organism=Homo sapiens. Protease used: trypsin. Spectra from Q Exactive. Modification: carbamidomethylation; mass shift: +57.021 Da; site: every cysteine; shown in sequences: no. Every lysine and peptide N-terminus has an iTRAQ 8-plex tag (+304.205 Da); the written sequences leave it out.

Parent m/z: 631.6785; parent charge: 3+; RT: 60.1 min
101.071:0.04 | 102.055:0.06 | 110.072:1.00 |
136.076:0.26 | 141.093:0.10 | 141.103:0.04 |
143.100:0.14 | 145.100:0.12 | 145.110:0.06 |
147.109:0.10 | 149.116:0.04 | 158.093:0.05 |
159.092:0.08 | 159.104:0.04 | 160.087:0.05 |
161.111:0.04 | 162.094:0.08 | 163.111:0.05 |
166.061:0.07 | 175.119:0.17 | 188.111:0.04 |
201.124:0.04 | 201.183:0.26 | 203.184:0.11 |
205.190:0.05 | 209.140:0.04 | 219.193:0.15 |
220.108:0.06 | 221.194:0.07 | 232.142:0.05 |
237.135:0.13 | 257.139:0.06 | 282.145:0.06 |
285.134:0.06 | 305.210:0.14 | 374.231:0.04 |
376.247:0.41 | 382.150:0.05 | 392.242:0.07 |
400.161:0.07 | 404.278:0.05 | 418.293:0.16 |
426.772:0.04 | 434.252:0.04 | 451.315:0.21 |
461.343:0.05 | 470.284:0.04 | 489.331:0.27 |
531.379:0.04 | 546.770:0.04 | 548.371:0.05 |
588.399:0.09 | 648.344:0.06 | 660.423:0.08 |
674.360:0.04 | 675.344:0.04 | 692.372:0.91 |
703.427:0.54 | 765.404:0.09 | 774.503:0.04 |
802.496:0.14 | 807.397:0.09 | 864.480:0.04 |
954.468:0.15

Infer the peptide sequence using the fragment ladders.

Given a precursor m/z of 631.6785 and a charge of 3+, the neutral mass equals 1892.014 Da.

Stepping through the y ions from the C-terminus, beginning from water plus a proton (19.018):
y1 175.119: +156.101 = R
y? 692.372: +517.253 = a stretch that the mass alone does not identify
y? 807.397: +115.025 = D
y? 954.468: +147.071 = F
Taking the last y ion from MH+ leaves 938.55 = a stretch that the mass alone does not identify

b series, reading in from the N-terminus, initial value a proton (1.007):
b1 376.247: +375.240 = A with the terminal +304.21
b2 489.331: +113.084 = L/I
b3 588.399: +99.068 = V
b4 703.427: +115.028 = D
b5 802.496: +99.069 = V

Between the cleavages of b 802.496 and y 954.468, by the precursor mass: 137.06 = H

Putting the steps together: ALVDVHFD(517.253 Da)R. This is not a full sequence. Leu and Ile weigh the same, so both are written L.

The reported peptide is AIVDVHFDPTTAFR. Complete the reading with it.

- PTTAF: calculated 517.254, observed 517.253
Peptide mass: 1892.010 Da (calculated).

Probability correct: 99%
Peak annotations: 110.072 -> H immonium | 158.093 -> y1-NH3 | 175.119 -> y1 | 209.140 -> int VH-CO | 237.135 -> int VH | 257.139 -> int HF-CO | 285.134 -> int HF | 305.210 -> tag ion | 376.247 -> b1 | 400.161 -> int HFD | 461.343 -> a2 | 470.284 -> b6 2+ | 489.331 -> b2 | 588.399 -> b3 | 674.360 -> y6-H2O | 675.344 -> y6-NH3 | 692.372 -> y6 | 703.427 -> b4 | 774.503 -> a5 | 802.496 -> b5 | 807.397 -> y7 | 954.468 -> y8